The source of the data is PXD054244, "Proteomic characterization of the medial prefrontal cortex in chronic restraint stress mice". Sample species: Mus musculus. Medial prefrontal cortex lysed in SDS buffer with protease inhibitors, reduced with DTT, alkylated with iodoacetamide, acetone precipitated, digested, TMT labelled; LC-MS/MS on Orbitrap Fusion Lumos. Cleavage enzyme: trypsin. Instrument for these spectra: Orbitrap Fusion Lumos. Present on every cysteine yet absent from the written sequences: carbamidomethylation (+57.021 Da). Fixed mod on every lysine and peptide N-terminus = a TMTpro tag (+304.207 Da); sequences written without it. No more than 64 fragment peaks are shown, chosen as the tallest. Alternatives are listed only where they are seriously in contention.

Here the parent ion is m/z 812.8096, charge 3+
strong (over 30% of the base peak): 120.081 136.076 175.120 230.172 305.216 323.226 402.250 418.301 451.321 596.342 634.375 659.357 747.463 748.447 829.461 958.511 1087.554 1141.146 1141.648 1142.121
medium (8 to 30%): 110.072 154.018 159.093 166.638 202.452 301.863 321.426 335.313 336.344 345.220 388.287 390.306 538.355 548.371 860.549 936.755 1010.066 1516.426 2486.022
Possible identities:
* ITDIIGKEEGLGAENLR (almost certain)
PTMs: only the fixed ones | Monoisotopic mass: 2435.3881 Da | Precursor error: +7.7 ppm | Bonds covered: 10 of 16 | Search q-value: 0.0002 | Protein: Acetyl-CoA carboxylase 1 (Acaca, Q5SWU9) | Organism: Mus musculus | Residues whose order the peaks leave open: T2-D3, G6-K7, G10-L11, G12-E14, N15-L16
Matched peaks:
175.120 y1
402.250 y3
659.357 y6
829.461 y8
958.511 y9
1087.554 y10
1010.066 y16++
418.301 b1
634.375 b3
747.463 b4
860.549 b5
390.306 a1
305.216 intact tag